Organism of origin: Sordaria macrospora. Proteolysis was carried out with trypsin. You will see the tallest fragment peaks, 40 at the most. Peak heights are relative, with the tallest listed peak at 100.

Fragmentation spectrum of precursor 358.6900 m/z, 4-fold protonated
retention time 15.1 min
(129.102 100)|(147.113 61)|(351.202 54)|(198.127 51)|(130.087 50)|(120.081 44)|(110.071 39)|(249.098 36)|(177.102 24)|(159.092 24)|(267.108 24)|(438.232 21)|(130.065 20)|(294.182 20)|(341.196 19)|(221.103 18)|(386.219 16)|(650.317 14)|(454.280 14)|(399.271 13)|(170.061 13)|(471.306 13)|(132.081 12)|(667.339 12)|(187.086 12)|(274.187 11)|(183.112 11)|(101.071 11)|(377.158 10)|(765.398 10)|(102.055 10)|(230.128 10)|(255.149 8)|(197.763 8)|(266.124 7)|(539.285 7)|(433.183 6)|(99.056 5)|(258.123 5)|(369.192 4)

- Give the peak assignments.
  y1-H2O = 129.10, y1 = 147.11, y3 = 351.20, y1-NH3 = 130.09, imm(F) = 120.08, imm(H) = 110.07, internal-EH-H2O = 249.10, imm(W) = 159.09, internal-EH = 267.11, y4 = 438.23, y2 = 294.18, b3 = 386.22, y6-NH3 = 650.32, y6 = 667.34, b2-NH3 = 183.11, imm(Q) = 101.07, b6 = 765.40, imm(E) = 102.06, internal-AW-CO = 230.13, internal-HQ = 266.12, y5 = 539.29, internal-AW = 258.12, b3-NH3 = 369.19

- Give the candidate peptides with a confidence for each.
  KAWLEHQTSGFK
Probability: 99%

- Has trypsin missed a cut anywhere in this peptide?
  After K1; 1 in total.

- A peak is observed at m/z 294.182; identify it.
  The peak at m/z 294.182 is assigned to y2, which represents the last 2 residues (FK), charge 1+.

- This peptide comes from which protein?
  Alpha-1,4 glucan phosphorylase (SMACR_09126, A0A8S8ZGG3), residues 64 to 75.

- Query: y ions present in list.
  y1, y2, y3, y4, y5 and y6.